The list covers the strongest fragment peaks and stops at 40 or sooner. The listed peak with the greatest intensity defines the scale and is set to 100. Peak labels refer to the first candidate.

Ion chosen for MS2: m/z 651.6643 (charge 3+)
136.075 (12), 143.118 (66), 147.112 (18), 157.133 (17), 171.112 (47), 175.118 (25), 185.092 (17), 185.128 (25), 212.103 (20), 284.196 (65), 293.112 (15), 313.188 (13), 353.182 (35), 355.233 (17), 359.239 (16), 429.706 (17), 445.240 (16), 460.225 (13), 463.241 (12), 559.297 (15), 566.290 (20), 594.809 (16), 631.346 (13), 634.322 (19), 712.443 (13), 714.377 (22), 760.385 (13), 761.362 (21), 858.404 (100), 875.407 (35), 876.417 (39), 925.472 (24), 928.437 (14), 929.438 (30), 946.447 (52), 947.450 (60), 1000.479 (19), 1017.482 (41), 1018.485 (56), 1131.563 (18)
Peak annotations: y(1) (175.118); y(6) (460.225); y(7) (559.297); y(10) (858.404); y(10)^2+ (429.706); y(11) (929.438); b(1) (171.112); b(7) (714.377); b(9) (925.472); b(9)^2+ (463.241); a(1) (143.118); PNVAPS internal (566.290)
Rank 1: [Carbamidomethyl]-IKTDGAAPNVAPSDVGGGGGR, 35%
Neutral mass: 1951.971 Da

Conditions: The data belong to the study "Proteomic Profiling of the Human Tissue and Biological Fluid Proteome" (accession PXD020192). Sample source (organism): Homo sapiens. The sample: material: medulla oblongata; clinical group: normal. Protease for the digest: trypsin. MS instrument: Q Exactive HF | fragmentation: HCD.